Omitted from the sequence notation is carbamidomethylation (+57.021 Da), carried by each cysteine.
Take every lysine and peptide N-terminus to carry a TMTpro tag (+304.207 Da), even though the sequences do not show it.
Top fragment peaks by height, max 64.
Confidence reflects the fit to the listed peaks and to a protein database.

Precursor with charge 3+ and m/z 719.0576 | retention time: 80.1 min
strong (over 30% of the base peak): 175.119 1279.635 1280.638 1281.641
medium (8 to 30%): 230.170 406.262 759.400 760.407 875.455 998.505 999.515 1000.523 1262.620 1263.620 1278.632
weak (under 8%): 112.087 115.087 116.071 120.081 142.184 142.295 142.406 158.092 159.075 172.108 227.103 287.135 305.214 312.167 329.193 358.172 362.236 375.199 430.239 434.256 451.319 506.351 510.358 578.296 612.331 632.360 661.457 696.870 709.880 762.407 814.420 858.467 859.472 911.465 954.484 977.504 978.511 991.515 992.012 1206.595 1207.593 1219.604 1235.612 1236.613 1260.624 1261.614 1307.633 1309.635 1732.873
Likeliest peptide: TPEAGLAGRPSPWTTPGR
Posterior probability: 90%
Modified residues: only the fixed ones | Molecular formula: C89[13C]7H152N26[15N]2O28 | Monoisotopic mass: 2154.1506 Da | Precursor mass error: +0.2 ppm | Backbone bonds with an ion: 7 of 17 | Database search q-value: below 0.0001 | Protein match: Filamin-binding LIM protein 1 (FBLIM1, Q8WUP2) | Protein positions: 51-68 | Measured neutral mass: 2154.151 Da | Order taken from the database: P2-E3, A4-R9, P10-S11, P12-T14, P16-G17
Identified fragments:
ion	m/z
immonium R-NH3	112.087
y1-NH3	158.092
y1	175.119
tag ion	305.214
y3-NH3	312.167
y3	329.193
b1	406.262
y4	430.239
b3	632.360
y15²⁺	762.407
y7	814.420
y17²⁺	875.455
y9	998.505
y9+i	999.515
y17-NH3	1732.873
Further peaks fit a co-eluting peptide: GYSFVTTAER [z=2] - y3 375.199, b3 612.331, b4 759.400, b5 858.467

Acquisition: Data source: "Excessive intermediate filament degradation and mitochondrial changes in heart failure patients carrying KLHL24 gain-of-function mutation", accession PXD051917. Taxonomy: Homo sapiens. Digestion protease: trypsin. Measured on Orbitrap Exploris 480 (HCD).